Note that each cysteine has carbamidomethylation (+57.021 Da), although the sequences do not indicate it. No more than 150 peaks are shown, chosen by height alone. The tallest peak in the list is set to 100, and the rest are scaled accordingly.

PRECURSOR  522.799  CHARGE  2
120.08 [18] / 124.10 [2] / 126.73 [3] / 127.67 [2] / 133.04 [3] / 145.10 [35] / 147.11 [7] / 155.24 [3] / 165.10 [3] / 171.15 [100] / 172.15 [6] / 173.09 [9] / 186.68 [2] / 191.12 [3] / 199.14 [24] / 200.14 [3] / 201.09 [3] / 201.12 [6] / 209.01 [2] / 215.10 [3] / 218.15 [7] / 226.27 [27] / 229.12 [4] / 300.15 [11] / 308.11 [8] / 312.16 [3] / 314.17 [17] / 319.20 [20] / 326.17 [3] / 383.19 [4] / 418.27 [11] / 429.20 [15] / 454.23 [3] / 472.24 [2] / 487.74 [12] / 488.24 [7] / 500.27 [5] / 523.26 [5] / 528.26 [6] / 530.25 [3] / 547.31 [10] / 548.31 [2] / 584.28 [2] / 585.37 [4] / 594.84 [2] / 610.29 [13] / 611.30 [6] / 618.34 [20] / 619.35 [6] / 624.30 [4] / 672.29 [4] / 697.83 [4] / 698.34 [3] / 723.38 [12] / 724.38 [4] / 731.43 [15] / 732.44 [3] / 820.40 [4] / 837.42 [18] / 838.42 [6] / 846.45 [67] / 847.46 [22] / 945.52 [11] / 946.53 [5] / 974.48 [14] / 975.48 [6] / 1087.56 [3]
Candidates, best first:
  VVDLAEVTAK (99%)
Elemental formula: C46H81N11O16 | Theoretical neutral mass: 1043.5863 Da | Explained intensity: 65% | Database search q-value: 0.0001 | Protein's organism: Chlamydomonas reinhardtii | Measured neutral mass: 1043.583 Da
Marked peaks: 147.11 -> y1 | 218.15 -> y2 | 319.20 -> y3 | 418.27 -> y4 | 547.31 -> y5 | 618.34 -> y6 | 731.43 -> y7 | 846.45 -> y8 | 945.52 -> y9 | 199.14 -> b2 | 314.17 -> b3 | 200.14 -> y2-H2O | 201.12 -> y2-NH3 | 171.15 -> a2 | 145.10 -> int. TA-CO | 173.09 -> int. TA | 201.09 -> int. AE | 215.10 -> int. VD | 229.12 -> int. DL | 300.15 -> int. DLA | 429.20 -> int. DLAE | 172.15 -> a2 13C | 548.31 -> y5 13C | 619.35 -> y6 13C | 732.44 -> y7 13C | 847.46 -> y8 13C | 946.53 -> y9 13C

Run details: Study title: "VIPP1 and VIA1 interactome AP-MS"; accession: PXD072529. Organisms in this study: Synechocystis sp. PCC 6803 and Chlamydomonas reinhardtii. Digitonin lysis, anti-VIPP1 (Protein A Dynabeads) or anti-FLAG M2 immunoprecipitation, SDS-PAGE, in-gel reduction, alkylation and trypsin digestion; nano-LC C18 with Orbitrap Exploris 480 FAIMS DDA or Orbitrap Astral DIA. Experimental condition: extract: co-immunoprecipitation eluate, in-gel trypsin digest. Peptides were generated by digestion with trypsin. Frag. method: HCD.